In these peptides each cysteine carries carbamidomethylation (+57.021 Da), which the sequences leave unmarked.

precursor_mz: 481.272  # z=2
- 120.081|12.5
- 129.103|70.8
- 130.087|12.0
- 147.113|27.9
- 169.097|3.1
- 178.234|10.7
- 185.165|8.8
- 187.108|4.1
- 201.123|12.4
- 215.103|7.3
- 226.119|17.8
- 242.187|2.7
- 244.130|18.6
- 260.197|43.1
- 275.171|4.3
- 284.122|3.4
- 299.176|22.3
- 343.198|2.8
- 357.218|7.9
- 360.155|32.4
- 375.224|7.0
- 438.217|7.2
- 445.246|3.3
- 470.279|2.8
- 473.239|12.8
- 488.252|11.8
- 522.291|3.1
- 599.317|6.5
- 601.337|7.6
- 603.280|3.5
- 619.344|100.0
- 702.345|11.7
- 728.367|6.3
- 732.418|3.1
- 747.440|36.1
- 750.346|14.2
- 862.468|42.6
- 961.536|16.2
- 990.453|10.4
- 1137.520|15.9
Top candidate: VDKPFDLK [99%]
Theoretical neutral mass: 960.5280 Da
Matched intensity: 75%
Backbone bonds with an ion: 7 of 7
From protein: Cation-transporting ATPase (LOC113498179, A0A7E5W062)
Location: 282-289
Observed mass: 960.529 Da
Peak labels: 147.113 is y1, 260.197 is y2, 375.224 is y3, 522.291 is y4, 619.344 is y5, 747.440 is y6, 862.468 is y7, 215.103 is b2, 343.198 is b3, 702.345 is b6, 129.103 is y1-H2O, 130.087 is y1-NH3, 242.187 is y2-H2O, 601.337 is y5-H2O, 187.108 is a2, 961.536 is precursor, 244.130 is DK internal, 360.155 is PFD internal, 473.239 is PFDL internal, 488.252 is DKPF internal, 120.081 is imm(F)

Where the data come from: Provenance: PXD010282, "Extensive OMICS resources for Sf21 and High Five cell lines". Species listed for the study: Spodoptera frugiperda and Trichoplusia ni. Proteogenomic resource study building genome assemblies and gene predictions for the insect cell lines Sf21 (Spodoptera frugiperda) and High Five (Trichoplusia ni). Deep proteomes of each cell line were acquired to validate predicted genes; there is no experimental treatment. The sample: strain: High Five; material: cells; extract: tryptic peptides, high pH reversed-phase prefractionated; method: MaxQuant Andromeda peak list, HCD FTMS. Digestion enzyme: trypsin. The peak lists were processed by MaxQuant, which moves fragments of known charge to their 1+ m/z.